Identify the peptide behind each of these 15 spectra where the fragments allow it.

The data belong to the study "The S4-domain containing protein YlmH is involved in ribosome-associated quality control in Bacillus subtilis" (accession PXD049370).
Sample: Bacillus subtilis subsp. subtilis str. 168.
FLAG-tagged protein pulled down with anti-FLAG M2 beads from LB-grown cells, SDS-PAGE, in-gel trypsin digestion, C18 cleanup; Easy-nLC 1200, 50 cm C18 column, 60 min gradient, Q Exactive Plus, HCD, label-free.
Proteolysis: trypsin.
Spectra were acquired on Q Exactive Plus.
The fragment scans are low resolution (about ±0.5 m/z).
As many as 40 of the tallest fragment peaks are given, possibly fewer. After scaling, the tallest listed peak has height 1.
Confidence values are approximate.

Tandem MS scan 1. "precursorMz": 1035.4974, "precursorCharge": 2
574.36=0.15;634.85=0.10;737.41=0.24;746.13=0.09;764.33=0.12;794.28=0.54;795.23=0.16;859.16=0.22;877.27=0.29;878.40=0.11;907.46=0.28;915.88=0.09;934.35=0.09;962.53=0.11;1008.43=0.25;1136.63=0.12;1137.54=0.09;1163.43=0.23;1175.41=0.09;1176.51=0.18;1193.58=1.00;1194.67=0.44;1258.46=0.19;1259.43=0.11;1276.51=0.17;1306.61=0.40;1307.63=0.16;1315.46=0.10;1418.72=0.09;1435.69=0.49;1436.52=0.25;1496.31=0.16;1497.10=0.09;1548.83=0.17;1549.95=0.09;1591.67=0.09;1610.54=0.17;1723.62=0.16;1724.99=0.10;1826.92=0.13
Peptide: SM[Oxidation]ESAIEIGQTLGYINCPK (very high)
What each peak is:
y5 574.36
y6 737.41
y7 794.28
y8 907.46
y9 1008.43
y10 1136.63
y11 1193.58
y12 1306.61
y13 1435.69
y14 1548.83
b7 764.33
b8 877.27
b9 934.35
b11 1163.43
b12 1276.51
b16 1723.62
b17 1826.92
y11-NH3 1176.51
y13-NH3 1418.72
b7-H2O 746.13
b8-H2O 859.16
b12-H2O 1258.46
b13-H2O 1315.46
b15-H2O 1591.67
y7 iso1 795.23
b8 iso1 878.40
y10 iso1 1137.54
y11 iso1 1194.67
b12-H2O iso1 1259.43
y12 iso1 1307.63
y13 iso1 1436.52
y14 iso1 1549.95

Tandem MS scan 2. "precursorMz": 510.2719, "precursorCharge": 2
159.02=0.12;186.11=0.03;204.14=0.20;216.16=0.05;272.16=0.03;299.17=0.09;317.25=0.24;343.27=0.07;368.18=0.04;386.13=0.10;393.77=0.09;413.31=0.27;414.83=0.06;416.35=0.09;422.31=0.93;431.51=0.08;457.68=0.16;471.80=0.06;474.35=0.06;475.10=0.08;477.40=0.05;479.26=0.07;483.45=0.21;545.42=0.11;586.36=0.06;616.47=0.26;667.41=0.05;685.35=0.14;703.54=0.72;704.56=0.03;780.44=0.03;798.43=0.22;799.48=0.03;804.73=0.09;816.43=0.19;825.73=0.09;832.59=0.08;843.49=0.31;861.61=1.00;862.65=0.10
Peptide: SAGTSAQ[Deamidated]VLGK (very high)
What each peak is:
y2 204.14
y4 416.35
y5 545.42
y6 616.47
y7 703.54
y8 804.73
y9 861.61
y9(2+) 431.51
b2 159.02
b3 216.16
b9 816.43
y2-H2O 186.11
y8-H2O(2+) 393.77
y9-H2O(2+) 422.31
b5-H2O 386.13
b7-H2O 586.36
b9-H2O 798.43
b4-H2O or y3-H2O 299.17
b4 or y3 317.25
b8-H2O or y7-H2O 685.35
y7 iso1 704.56
y9 iso1 862.65

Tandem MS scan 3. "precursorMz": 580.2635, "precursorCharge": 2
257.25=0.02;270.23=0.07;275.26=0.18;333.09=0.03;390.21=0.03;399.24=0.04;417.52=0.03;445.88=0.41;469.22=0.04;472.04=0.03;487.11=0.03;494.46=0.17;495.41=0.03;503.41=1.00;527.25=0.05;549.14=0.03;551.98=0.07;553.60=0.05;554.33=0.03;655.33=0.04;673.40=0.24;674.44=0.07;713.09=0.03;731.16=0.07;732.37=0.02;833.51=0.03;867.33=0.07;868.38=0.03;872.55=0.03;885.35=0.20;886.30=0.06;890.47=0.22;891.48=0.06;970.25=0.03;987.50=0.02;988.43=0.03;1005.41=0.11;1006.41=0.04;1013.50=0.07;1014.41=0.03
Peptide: GPN[Deamidated]GC[Carbamidomethyl]PWDKK (very high)
What each peak is:
y2 275.26
y3 390.21
y5 673.40
y6 833.51
y7 890.47
y7(2+) 445.88
y8 1005.41
y8(2+) 503.41
y9(2+) 551.98
b3 270.23
b5 487.11
b8 885.35
b9 1013.50
y2-H2O 257.25
y5-H2O 655.33
y7-H2O 872.55
y8-H2O 987.50
y8-NH3 988.43
y8-H2O(2+) 494.46
b5-H2O 469.22
b8-H2O 867.33
y5 iso1 674.44
b8 iso1 886.30
y7 iso1 891.48
y8 iso1 1006.41
b9 iso1 1014.41

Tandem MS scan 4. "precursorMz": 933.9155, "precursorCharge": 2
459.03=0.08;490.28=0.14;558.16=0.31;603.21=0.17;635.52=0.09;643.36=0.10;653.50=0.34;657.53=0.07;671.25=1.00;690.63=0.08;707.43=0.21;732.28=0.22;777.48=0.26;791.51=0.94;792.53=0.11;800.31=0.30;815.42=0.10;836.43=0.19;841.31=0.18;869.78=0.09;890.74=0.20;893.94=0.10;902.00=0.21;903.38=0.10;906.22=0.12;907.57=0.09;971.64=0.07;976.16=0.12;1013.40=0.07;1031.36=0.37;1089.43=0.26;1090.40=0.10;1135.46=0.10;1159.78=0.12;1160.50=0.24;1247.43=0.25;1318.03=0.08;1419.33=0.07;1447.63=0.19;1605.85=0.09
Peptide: [Formyl]-GQYILEGEIESAESANE (high)
What each peak is:
y7 707.43
y8 836.43
y11 1135.46
b4 490.28
b5 603.21
b6 732.28
b9 1031.36
b10 1160.50
b13 1447.63
b15 1605.85
b9-H2O 1013.40
b11 or y12-NH3 1247.43

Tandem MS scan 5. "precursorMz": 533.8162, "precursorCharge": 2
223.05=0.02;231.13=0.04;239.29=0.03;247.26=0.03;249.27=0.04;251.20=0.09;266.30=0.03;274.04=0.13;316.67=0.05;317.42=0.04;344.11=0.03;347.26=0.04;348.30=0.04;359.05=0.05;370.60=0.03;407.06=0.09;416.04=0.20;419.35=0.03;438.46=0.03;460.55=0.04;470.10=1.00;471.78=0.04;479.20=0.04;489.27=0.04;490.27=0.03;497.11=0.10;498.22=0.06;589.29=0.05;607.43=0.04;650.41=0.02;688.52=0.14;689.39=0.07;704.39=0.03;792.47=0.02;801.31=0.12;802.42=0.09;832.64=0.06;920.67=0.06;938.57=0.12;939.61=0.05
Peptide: KHLVQ[Deamidated]LAEK (very high)
What each peak is:
y3 347.26
y6 688.52
y7 801.31
y8 938.57
y8(2+) 470.10
b2 266.30
b5 607.43
b2-NH3 249.27
y6 iso1 689.39
y8 iso1 939.61

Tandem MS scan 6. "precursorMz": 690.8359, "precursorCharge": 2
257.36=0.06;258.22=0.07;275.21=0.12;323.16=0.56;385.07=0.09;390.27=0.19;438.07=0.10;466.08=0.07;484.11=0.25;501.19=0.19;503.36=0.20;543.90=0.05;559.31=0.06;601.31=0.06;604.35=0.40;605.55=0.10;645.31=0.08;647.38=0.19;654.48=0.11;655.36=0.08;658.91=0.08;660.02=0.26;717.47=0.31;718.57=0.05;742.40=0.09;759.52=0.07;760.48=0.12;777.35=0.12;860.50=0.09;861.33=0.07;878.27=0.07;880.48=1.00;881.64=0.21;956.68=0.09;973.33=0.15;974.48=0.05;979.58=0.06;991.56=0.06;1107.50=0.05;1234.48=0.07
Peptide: N[Deamidated]GDNVYLTIDQK (moderate); alternatively NGDN[Deamidated]VYLTIDQK (very low)
Localization is not certain.
What each peak is for the leading candidate:
y2 275.21
y3 390.27
y4 503.36
y5 604.35
y6 717.47
y7 880.48
y8 979.58
b5 501.19
b7 777.35
b8 878.27
b9 991.56
b11 1234.48
y2-NH3 258.22
b4-NH3 385.07
b5-NH3 484.11
b8-H2O 860.50
y5 iso1 605.55
y6 iso1 718.57
y7 iso1 881.64

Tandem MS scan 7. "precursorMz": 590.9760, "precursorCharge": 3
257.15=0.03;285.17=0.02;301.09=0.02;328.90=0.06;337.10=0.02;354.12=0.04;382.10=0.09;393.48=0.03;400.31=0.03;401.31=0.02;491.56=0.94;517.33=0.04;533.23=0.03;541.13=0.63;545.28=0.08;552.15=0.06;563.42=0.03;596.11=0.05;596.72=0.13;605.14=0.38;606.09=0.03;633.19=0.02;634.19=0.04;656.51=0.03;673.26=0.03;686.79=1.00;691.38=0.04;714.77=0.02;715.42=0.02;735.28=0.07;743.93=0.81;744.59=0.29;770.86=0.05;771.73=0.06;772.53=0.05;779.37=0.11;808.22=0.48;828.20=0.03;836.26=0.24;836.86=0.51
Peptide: VGGANYQ[Deamidated]VPVEVRPER (moderate); alternatively VGGAN[Deamidated]YQVPVEVRPER (very low)
Localization is not certain.
What each peak is for the leading candidate:
y5 656.51
y8(2+) 491.56
y9(2+) 541.13
y10(2+) 605.14
y11(2+) 686.79
y12(2+) 743.93
y13(2+) 779.37
y14(2+) 808.22
y15(2+) 836.86
b4 285.17
b7 691.38
b5-NH3 382.10
b6-NH3 545.28
b7-H2O 673.26
y10-H2O(2+) or y10-NH3(2+) 596.72

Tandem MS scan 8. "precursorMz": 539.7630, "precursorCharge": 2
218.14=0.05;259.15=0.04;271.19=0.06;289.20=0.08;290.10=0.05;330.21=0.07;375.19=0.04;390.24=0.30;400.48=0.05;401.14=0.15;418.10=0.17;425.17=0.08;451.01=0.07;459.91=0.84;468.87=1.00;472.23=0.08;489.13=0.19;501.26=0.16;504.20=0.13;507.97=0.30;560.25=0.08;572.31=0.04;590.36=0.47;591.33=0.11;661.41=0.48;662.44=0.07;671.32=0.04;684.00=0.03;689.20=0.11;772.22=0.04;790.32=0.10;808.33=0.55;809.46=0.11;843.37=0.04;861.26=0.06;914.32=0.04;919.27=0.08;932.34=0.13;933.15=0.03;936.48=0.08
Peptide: AAQM[Oxidation]AAETAAK (very high)
What each peak is:
y2 218.14
y3 289.20
y4 390.24
y6 590.36
y7 661.41
y8 808.33
y9 936.48
y9(2+) 468.87
y10(2+) 504.20
b4 418.10
b5 489.13
b6 560.25
b7 689.20
b8 790.32
b9 861.26
b10 932.34
y5-H2O 501.26
y6-H2O 572.31
y9-NH3 919.27
y9-H2O(2+) 459.91
b4-NH3 401.14
b5-NH3 472.23
b7-H2O 671.32
b8-H2O 772.22
b9-H2O 843.37
b10-H2O 914.32
y6 iso1 591.33
y7 iso1 662.44
y8 iso1 809.46
b10 iso1 933.15

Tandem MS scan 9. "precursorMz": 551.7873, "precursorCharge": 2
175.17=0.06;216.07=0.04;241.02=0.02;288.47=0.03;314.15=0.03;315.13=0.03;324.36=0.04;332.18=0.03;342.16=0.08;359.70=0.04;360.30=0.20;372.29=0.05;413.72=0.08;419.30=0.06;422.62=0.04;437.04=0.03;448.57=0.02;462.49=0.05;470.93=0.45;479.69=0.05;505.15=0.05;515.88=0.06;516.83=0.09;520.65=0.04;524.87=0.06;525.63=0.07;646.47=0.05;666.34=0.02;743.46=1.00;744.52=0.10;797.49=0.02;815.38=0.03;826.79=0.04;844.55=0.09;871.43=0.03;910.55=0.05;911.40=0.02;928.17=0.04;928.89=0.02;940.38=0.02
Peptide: GSNTPINMIR (very high)
What each peak is:
y1 175.17
y3 419.30
y5 646.47
y6 743.46
y6(2+) 372.29
y7 844.55
b4 360.30
b8 815.38
y7-H2O(2+) 413.72
y8-H2O(2+) 470.93
b4-H2O 342.16
b7-H2O 666.34
b8-H2O 797.49
b9-H2O 910.55
a4 332.18
y6 iso1 744.52

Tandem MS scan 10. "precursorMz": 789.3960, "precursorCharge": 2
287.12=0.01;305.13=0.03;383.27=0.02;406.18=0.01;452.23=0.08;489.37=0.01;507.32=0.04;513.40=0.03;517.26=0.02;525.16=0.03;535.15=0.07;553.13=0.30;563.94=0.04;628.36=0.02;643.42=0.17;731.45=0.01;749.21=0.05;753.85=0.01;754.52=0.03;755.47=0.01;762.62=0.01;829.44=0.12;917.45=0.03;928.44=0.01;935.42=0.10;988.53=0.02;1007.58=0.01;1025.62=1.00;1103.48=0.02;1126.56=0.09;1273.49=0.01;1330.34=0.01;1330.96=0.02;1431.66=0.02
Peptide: [Acetyl]-FDFTPVGEPANLTK (high)
What each peak is:
y6 643.42
y8 829.44
y10 1025.62
y10(2+) 513.40
y11 1126.56
y11(2+) 563.94
b2 305.13
b3 452.23
b4 553.13
b6 749.21
b8 935.42
b10 1103.48
b13 1431.66
y7-H2O 754.52
y10-H2O 1007.58
b2-H2O 287.12
b4-H2O 535.15
b8-H2O 917.45
a4 525.16

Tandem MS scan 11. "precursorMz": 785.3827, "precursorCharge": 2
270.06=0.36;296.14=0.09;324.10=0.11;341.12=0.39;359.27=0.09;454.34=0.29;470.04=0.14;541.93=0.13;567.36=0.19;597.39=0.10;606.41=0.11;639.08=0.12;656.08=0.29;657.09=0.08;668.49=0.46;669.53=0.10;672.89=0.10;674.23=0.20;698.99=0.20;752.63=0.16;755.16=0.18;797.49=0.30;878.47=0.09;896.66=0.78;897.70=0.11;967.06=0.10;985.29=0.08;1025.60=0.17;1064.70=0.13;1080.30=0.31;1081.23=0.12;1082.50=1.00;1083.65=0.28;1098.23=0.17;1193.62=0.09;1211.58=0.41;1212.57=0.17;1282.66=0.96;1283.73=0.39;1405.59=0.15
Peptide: [Acetyl]-MNAEGEVETILGHK (moderate)
What each peak is:
y4 454.34
y5 567.36
y6 668.49
y7 797.49
y8 896.66
y9 1025.60
y10 1082.50
y10(2+) 541.93
y11 1211.58
y11(2+) 606.41
y12 1282.66
y13(2+) 698.99
b3 359.27
b6 674.23
y3-NH3 324.10
y8-H2O 878.47
y11-H2O 1193.62
y11-H2O(2+) 597.39
b2-H2O 270.06
b4-H2O 470.04
b9-H2O 985.29
b13-H2O 1405.59
y3 or b3-H2O 341.12
y6 iso1 669.53
y8 iso1 897.70
y10 iso1 1083.65
y12 iso1 1283.73

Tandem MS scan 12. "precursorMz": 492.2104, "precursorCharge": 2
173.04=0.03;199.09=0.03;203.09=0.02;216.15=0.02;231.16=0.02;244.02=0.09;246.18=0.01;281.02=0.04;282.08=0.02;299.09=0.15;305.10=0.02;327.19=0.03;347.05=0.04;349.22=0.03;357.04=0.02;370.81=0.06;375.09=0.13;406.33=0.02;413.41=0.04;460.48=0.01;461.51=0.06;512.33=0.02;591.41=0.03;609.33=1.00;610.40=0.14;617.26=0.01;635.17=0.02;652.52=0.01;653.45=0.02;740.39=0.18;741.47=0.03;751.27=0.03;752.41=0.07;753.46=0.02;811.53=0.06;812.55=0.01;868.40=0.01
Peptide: N[Deamidated]GAMPYSDK (very high)
What each peak is:
y3 349.22
y5 609.33
y5(2+) 305.10
y6 740.39
y6(2+) 370.81
y7 811.53
b2 173.04
b3 244.02
b4 375.09
y5-H2O 591.41
y5 iso1 610.40
y6 iso1 741.47
y7 iso1 812.55

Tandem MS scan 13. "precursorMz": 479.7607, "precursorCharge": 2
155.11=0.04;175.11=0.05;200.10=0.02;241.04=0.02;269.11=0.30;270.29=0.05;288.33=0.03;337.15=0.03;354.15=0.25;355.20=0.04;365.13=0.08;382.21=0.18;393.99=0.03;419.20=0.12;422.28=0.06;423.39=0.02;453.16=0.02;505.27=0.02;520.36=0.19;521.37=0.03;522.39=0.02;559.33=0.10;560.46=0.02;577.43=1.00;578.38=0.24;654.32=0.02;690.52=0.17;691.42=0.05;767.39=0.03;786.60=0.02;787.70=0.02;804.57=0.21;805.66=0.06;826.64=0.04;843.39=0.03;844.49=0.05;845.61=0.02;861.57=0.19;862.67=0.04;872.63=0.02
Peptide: PGNLGTMIR (very high)
What each peak is:
y1 175.11
y2 288.33
y3 419.20
y4 520.36
y5 577.43
y6 690.52
y7 804.57
y8 861.57
b2 155.11
b3 269.11
b4 382.21
y5-H2O 559.33
y7-H2O 786.60
y8-H2O 843.39
y8-NH3 844.49
b4-NH3 365.13
b7-NH3 654.32
b8-NH3 767.39
y4 iso1 521.37
y5 iso1 578.38
y6 iso1 691.42
y7 iso1 805.66
y8-NH3 iso1 845.61
y8 iso1 862.67

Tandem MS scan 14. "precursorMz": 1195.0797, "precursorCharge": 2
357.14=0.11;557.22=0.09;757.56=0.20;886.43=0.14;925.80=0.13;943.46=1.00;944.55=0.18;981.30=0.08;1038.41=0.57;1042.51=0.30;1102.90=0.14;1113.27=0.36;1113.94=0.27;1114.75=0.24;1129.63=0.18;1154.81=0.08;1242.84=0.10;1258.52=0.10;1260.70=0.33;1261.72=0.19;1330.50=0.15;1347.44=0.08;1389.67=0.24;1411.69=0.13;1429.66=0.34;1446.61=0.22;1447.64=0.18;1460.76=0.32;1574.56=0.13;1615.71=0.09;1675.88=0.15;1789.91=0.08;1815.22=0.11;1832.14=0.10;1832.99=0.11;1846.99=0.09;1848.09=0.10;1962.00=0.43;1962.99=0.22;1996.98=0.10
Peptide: NAELN[Deamidated]GNTNAEFAVGEAETVIPK (high)
What each peak is:
y3 357.14
y7 757.56
y8 886.43
y9 943.46
y10 1042.51
y12 1260.70
y13 1389.67
y14 1460.76
y16 1675.88
y17 1789.91
y18 1846.99
y19 1962.00
y19(2+) 981.30
y20(2+) 1038.41
y21(2+) 1102.90
b13 1347.44
b14 1446.61
b12-H2O 1258.52
b13-NH3 1330.50
b14-NH3 1429.66
b16-NH3 1615.71
y5 or y11(2+) 557.22
y9 iso1 944.55
y12 iso1 1261.72
b14 iso1 1447.64
y18 iso1 1848.09
y19 iso1 1962.99

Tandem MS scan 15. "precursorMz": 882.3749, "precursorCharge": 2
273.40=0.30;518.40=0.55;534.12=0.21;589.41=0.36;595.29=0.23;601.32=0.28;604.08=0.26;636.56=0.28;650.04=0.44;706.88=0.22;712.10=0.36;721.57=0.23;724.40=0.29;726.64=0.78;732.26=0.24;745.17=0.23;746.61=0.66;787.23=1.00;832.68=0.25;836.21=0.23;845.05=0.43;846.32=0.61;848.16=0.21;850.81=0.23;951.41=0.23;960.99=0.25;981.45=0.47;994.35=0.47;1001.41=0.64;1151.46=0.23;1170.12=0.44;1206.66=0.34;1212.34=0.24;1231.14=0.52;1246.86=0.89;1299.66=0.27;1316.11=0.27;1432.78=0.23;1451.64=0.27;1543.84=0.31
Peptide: LAM[Oxidation]DAASSEFYNKEDG (moderate)
What each peak is:
y8 1001.41
y11 1246.86
y13 1432.78
b5 518.40
b6 589.41
b15(2+) 845.05
b12-NH3 or y12-H2O 1299.66